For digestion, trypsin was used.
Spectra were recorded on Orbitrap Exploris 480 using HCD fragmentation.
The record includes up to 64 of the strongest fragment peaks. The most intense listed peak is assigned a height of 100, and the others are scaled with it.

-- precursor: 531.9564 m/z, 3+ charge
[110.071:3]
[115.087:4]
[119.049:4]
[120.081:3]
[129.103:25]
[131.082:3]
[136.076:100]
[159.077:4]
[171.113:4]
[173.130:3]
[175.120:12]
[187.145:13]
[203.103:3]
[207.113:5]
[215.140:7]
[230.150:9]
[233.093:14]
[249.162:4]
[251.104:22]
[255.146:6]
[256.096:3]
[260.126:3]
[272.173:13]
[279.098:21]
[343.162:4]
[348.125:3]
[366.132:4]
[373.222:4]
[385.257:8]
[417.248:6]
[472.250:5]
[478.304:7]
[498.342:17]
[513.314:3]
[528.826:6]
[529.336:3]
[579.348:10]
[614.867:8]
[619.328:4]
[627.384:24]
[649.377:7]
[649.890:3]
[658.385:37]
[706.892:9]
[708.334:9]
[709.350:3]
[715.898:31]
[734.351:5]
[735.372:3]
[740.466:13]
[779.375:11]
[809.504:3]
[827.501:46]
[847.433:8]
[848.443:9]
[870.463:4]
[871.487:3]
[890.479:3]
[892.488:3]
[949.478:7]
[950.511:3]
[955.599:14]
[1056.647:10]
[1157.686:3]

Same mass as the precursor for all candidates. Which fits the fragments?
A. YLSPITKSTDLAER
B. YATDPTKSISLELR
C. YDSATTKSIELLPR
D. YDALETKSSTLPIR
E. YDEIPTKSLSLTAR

Option C: YDSATTKSIELLPR.

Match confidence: confident, 99%
Labelled peaks: imm Y = 136.08, y7 = 827.50, y12^2 = 658.39, y13^2 = 715.90, y5 = 627.38, a2 = 251.10, b2 = 279.10, y4 = 498.34, y8 = 955.60, y6 = 740.47, y2 = 272.17, y1 = 175.12, y10^2 = 579.35, y9 = 1056.65, int(TK) = 230.15, y13-H2O^2 = 706.89, y3 = 385.26, y11^2 = 614.87, y12-H2O^2 = 649.38, y8^2 = 478.30, y9^2 = 528.83, y2-NH3 = 255.15, int(SA) = 159.08, b3 = 366.13, y10 = 1157.69, b3-H2O = 348.13, int(SA-CO) = 131.08, int(TT) = 203.10, int(SAT) = 260.13